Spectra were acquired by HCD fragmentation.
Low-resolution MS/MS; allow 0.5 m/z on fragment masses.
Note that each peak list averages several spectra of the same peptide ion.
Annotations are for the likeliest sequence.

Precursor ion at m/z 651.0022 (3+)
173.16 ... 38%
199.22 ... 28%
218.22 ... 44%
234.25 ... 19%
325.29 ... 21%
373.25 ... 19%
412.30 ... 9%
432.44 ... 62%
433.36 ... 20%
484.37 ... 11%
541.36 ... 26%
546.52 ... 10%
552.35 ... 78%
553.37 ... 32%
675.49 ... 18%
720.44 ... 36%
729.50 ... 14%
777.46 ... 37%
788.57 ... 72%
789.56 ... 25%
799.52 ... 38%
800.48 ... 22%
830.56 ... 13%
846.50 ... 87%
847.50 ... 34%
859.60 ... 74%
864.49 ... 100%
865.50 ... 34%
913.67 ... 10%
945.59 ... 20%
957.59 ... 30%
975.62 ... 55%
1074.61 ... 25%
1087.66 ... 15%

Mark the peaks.
y2 at 218.22, y4 at 432.44, y7 at 788.57, y8 at 859.60, y10 at 1087.66, b4 at 552.35, b5²⁺ at 325.29, b6 at 720.44, b7 at 777.46, b8 at 864.49, b2-NH3 at 234.25, b8-H2O at 846.50, b10-H2O at 1074.61, y4 M+1 at 433.36, b4 M+1 at 553.37, y7 M+1 at 789.56, b8-H2O M+1 at 847.50, b8 M+1 at 865.50

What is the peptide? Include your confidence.
IHDWPAGSIDANLETIAK (prob. 99%)